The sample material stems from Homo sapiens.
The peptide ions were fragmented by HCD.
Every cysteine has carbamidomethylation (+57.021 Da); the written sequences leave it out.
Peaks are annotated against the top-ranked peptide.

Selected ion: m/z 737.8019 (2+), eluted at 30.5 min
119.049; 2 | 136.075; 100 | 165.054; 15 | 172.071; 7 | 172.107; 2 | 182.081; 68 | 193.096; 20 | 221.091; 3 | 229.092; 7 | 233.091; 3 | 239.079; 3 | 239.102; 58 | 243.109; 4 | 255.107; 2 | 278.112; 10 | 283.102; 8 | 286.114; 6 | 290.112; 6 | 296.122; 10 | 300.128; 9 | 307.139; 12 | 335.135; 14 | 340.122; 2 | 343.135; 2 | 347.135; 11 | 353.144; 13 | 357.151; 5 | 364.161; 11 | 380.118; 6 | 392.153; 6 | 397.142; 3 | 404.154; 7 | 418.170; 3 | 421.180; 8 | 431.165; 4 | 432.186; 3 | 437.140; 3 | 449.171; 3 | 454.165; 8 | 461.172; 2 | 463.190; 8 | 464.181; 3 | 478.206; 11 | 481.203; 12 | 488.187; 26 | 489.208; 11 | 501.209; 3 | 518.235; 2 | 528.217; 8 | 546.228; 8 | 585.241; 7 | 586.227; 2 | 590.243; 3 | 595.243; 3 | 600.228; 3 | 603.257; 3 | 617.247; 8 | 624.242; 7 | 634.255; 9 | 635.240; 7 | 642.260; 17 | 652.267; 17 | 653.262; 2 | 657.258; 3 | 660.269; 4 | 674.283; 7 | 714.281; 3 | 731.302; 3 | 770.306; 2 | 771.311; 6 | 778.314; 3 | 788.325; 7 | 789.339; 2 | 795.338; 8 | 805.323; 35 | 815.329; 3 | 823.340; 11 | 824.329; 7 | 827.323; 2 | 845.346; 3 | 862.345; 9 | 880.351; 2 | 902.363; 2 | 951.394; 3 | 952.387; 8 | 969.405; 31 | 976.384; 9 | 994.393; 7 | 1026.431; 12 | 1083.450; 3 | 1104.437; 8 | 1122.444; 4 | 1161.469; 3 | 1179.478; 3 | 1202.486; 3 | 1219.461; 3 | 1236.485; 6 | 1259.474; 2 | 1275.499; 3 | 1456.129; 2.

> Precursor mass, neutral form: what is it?
Taking the proton mass 1.00728 off the m/z and then multiplying by 2 gives 1473.589 Da.

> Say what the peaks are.
y(1): 182.08
y(2): 239.10
y(3): 296.12
y(4): 353.14
y(5): 481.20
y(6): 595.24
y(7): 652.27
y(8): 815.33
y(10): 969.41
y(11): 1026.43
y(12): 1083.45
b(3): 278.11
b(4): 335.14
b(5): 392.15
b(6): 449.17
b(8): 603.26
b(9): 660.27
b(10): 823.34
b(11): 880.35
b(12): 994.39
b(13): 1122.44
b(14): 1179.48
b(15): 1236.49
y(2)-H2O: 221.09
y(5)-NH3: 464.18
y(7)-NH3: 635.24
y(10)-NH3: 952.39
b(6)-H2O: 431.17
b(7)-H2O: 488.19
b(8)-H2O: 585.24
b(9)-H2O: 642.26
b(10)-H2O: 805.32
b(11)-H2O: 862.35
b(12)-H2O: 976.38
b(13)-H2O: 1104.44
b(14)-H2O: 1161.47
b(15)-NH3: 1219.46
b(16)-H2O: 1275.50
a(4): 307.14
a(5): 364.16
a(6): 421.18
a(10): 795.34
int. GN: 172.07
int. GGGG: 229.09
int. NQ: 243.11
int. GNQ: 300.13
int. GNQG: 357.15
int. YGNQ: 463.19
int. PGYGN: 489.21
Imm-Y: 136.08

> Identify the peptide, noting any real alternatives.
#1 GGYGGGGPGYGNQGGGY (0.99)

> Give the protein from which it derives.
Heterogeneous nuclear ribonucleoproteins A2/B1 (HNRNPA2B1, P22626), residues 267 to 283 (other genes whose proteins hold it: 1).

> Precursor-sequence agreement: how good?
From the calculated m/z, 737.8027, an error of -1.1 ppm follows.

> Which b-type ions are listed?
b3, b4, b5, b6, b8, b9, b10, b11, b12, b13, b14 and b15.

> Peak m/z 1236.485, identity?
The peak at m/z 1236.485 is the ion b(15), which here means the first 15 residues (GGYGGGGPGYGNQGG), charge 1+.